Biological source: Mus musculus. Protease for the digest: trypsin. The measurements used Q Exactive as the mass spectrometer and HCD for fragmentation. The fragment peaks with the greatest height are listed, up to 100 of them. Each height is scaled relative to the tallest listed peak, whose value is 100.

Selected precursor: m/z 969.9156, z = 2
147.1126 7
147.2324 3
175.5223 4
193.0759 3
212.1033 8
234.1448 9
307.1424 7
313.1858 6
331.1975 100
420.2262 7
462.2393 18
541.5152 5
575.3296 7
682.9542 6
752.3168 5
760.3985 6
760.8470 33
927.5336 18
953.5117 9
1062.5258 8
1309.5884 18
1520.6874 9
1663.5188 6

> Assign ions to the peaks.
147.1126 y1+ +K | 234.1448 y2+ +S | 331.1975 y3+ +P | 462.2393 y4+ +M | 575.3296 y5+ +L | 760.3985 y7+ +GQ | 1062.5258 y10+ +NST | 1309.5884 y12+ +SC[+57.0215] | 1520.6874 y14+ +PN | 760.8470 y14++ | 313.1858 y3-H2O+ | 212.1033 PN internal

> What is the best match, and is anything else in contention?
ESSDPNSC[+57.0215]NSTGQLMPSK
Posterior probability: 99%

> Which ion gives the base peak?
m/z 331.1975 = y3+; the last 3 residues (PSK), charge 1+.

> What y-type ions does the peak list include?
y1, y2, y3, y4, y5, y7, y10, y12 and y14.

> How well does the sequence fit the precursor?
Computed m/z 969.9120, giving +3.7 ppm error.

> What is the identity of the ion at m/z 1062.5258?
The peak at m/z 1062.5258 belongs to y10+, i.e. the last 10 residues (NSTGQLMPSK), charge 1+.